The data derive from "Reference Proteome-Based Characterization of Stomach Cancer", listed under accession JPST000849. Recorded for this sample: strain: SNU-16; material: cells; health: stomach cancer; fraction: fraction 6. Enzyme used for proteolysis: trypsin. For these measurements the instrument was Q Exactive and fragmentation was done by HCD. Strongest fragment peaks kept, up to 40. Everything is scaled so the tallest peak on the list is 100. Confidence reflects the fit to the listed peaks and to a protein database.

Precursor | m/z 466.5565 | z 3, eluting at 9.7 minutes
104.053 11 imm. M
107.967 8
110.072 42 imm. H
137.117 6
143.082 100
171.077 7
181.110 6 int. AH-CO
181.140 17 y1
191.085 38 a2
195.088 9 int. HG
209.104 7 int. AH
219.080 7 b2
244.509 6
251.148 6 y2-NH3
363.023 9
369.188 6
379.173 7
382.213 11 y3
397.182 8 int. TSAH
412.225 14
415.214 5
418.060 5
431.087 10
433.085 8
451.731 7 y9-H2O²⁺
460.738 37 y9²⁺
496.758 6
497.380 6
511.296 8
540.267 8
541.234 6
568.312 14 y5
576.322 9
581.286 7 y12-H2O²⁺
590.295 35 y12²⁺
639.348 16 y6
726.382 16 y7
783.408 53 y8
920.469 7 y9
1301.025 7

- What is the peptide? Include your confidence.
  #1 SMTSAHGSASVNSR(+6.02) (prob. 99%)

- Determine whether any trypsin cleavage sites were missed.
  The peptide contains none.

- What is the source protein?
  Centrosomal protein of 170 kDa (CEP170, Q5SW79), residues 1216 to 1229.

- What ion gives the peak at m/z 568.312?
  Ion y5 is the peak at m/z 568.312: the last 5 residues (SVNSR), charge 1+.

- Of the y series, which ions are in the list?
  y1, y3, y5, y6, y7, y8, y9 and y12.